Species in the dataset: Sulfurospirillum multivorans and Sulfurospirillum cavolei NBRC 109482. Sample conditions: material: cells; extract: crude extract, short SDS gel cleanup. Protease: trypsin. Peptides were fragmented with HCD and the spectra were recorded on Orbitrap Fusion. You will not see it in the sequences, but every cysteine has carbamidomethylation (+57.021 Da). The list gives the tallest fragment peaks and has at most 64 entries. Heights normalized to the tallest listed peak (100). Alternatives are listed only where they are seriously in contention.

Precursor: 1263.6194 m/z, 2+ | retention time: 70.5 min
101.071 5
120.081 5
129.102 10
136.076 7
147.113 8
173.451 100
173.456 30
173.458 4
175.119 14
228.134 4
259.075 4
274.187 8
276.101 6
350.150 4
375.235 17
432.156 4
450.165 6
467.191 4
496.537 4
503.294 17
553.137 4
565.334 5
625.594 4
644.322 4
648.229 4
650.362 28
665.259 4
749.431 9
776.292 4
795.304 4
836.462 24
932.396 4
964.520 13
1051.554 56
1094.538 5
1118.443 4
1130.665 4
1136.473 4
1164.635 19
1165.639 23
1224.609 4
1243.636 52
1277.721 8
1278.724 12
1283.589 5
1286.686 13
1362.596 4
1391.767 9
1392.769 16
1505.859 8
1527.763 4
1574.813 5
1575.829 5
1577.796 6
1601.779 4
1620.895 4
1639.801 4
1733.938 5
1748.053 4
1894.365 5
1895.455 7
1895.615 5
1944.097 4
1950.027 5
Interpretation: SSQM[+15.9949]QSENNLNLLSQSVFQTVR - firm, 99%
Calculated mass: 2525.2180 Da | Mass error: +2.5 ppm | Backbone bonds with an ion: 14 of 21 | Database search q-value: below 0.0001 | Protein: Methyl-accepting chemotaxis protein (SMUL_2050, A0AA86E052) | Taxon: Sulfurospirillum multivorans | Observed mass: 2525.224 Da
Assigned peaks: immonium Q = 101.071; immonium F = 120.081; y1 = 175.119; y2 = 274.187; y3 = 375.235; b4-H2O = 432.156; b4 = 450.165; y4 = 503.294; b6-NH3 = 648.229; y5 = 650.362; b6 = 665.259; y6 = 749.431; b7-H2O = 776.292; y7 = 836.462; y8 = 964.520; y9 = 1051.554; b10-NH3 = 1118.443; y10 = 1164.635; y10 13C = 1165.639; y11 = 1277.721; y11 13C = 1278.724; b12 = 1362.596; y12 = 1391.767